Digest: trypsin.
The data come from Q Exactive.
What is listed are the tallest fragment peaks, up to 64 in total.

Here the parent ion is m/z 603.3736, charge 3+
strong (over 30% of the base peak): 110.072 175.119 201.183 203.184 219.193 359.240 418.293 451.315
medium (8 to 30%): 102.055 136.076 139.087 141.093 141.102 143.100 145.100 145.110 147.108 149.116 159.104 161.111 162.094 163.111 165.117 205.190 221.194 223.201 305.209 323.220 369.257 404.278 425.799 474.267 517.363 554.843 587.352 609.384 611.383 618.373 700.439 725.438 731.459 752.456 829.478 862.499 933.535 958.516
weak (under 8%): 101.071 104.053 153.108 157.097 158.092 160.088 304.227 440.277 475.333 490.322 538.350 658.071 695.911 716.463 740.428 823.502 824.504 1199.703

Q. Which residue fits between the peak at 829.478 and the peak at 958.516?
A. Subtraction gives 129.038, which matches the residue mass of glutamate (E) (129.043).

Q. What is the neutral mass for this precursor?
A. The calculation (m/z − 1.00728) × 3 returns 1807.099 Da.

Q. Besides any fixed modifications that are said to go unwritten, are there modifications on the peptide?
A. Modified: yes (an iTRAQ 8-plex tag on the N-terminus and an iTRAQ 8-plex tag on K2).

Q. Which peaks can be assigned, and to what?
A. 175.119 (y1); 359.240 (y3); 474.267 (y4); 587.352 (y5); 700.439 (y6); 829.478 (y7); 958.516 (y8); 695.911 (y9^2); 418.293 (b1); 425.799 (b2^2); 490.322 (b3^2); 554.843 (b4^2); 611.383 (b5^2); 725.438 (b7^2); 158.092 (y1-NH3); 752.456 (b8-NH3^2); 102.055 (Imm-E); 305.209 (tag ion)

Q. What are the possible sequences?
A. {"[+304.2054]-LK[+304.2054]EELIDAIR": "99%"}
Likely interfering peptide: [+304.2054]-VVDLMAHMASK[+304.2054], 3+, precursor 604.01. Ions: 451.315 (y1); 538.350 (y2); 609.384 (y3); 618.373 (b3); 731.459 (b4); 740.428 (y4); 862.499 (b5); 933.535 (b6)